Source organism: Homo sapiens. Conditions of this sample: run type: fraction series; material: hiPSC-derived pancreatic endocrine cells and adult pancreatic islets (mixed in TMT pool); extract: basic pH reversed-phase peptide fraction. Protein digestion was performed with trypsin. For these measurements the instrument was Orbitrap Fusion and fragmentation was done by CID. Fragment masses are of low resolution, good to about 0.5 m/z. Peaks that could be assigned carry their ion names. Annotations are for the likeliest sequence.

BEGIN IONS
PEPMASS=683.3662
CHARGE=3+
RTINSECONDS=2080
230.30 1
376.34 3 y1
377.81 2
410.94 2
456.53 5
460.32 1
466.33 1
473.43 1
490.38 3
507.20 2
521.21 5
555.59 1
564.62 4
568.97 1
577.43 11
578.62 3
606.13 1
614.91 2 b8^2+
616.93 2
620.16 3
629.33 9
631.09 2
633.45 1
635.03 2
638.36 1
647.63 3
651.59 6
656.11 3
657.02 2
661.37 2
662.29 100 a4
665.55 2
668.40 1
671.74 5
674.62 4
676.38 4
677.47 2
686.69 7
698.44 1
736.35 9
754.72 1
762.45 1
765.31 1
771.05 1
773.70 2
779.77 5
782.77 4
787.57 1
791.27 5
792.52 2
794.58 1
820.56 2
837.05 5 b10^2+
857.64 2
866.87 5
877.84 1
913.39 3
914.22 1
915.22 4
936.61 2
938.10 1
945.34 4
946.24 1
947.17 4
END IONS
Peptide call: (tmt)-DDETM(ox)YVESK(tmt)K(tmt)
Confidence: 90%
Mods: a TMT 6/10/11-plex tag on the N-terminus, oxidation on M5, a TMT 6/10/11-plex tag on K10 and a TMT 6/10/11-plex tag on K11
Formula: C80[13C]12H149N16[15N]3O30S
Monoisotopic mass: 2047.0752 Da
Protein: Actin-related protein 2/3 complex subunit 2 (ARPC2, O15144)
Organism: Homo sapiens
Precursor neutral mass: 2047.077 Da